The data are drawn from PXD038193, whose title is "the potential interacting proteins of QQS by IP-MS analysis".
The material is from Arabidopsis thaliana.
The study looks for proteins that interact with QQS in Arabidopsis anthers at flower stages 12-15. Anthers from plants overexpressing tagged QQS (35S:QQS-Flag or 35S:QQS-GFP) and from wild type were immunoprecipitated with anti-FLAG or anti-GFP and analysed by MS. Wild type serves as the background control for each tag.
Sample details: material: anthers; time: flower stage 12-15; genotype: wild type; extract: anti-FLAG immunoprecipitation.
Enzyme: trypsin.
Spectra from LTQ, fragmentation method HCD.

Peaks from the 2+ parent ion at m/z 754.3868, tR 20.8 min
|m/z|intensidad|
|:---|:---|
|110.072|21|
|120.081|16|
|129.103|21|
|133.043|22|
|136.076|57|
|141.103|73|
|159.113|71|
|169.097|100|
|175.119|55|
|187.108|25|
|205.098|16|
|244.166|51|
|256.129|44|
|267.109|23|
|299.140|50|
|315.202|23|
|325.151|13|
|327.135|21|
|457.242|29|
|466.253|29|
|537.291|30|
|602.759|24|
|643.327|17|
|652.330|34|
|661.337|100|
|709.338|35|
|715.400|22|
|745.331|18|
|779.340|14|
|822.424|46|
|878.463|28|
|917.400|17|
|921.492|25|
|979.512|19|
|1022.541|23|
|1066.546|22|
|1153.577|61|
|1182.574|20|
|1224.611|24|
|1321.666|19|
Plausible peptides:
* SVPASSTYTAVEAPK, probability 99%
Formula: C66H106N16O24
Monoisotopic mass: 1506.7566 Da
Error: +1.6 ppm
Intensity explained: 53%
Cleavage: one end was not made by the enzyme
Peak assignments: 129.103 is y1-18; 136.076 is Imm-Y; 159.113 is a2; 169.097 is b2-18; 187.108 is b2; 244.166 is y2; 256.129 is internal-PAS; 315.202 is y3; 652.330 is y13-18^2; 661.337 is y13^2; 715.400 is y7; 878.463 is y8; 979.512 is y9; 1066.546 is y10; 1153.577 is y11; 1224.611 is y12; 1321.666 is y13